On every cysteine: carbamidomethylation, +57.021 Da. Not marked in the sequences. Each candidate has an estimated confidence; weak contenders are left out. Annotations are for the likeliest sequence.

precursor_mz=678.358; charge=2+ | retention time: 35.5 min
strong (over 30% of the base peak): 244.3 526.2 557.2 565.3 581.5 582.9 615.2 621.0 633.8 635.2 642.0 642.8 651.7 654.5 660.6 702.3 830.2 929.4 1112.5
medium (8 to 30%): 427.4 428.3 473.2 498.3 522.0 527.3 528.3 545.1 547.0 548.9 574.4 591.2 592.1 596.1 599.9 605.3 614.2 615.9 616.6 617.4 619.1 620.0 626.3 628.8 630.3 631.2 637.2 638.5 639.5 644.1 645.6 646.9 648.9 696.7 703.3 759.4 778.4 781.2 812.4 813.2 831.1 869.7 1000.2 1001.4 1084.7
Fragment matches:
244.3	y2
427.4	b4
498.3	a5
526.2	b5
527.3	b5 iso1
565.3	y10++
615.2	y5
637.2	b6-NH3
654.5	b6
702.3	y6
703.3	y6 iso1
830.2	y7
831.1	y7 iso1
929.4	y8
1000.2	y9
1001.4	y9 iso1
1112.5	b10
Best match: LLEAVQSQDQPK
Certainty: 0.99
Mods: none
Elemental formula: C58H98N16O21
Explained intensity: 35%
Bonds covered: 7 of 11
Source protein: Sulfate transporter (PP_1407, Q88N09)
Species: Pseudomonas putida
Measured neutral mass: 1354.701 Da

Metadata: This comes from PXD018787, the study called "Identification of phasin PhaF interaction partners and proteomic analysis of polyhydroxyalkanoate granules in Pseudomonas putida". Sample source (organism): Pseudomonas putida KT2440. Recorded for this sample: strain: KT2440; material: PHA granules; medium: M63 nitrogen-limited minimal medium with 15 mM sodium octanoate; time: 24 hours; extract: glycerol gradient granule isolation. The protease used was trypsin. MS/MS on LTQ Orbitrap Velos, fragmentation by CID. Fragment m/z values are accurate only to about 0.5.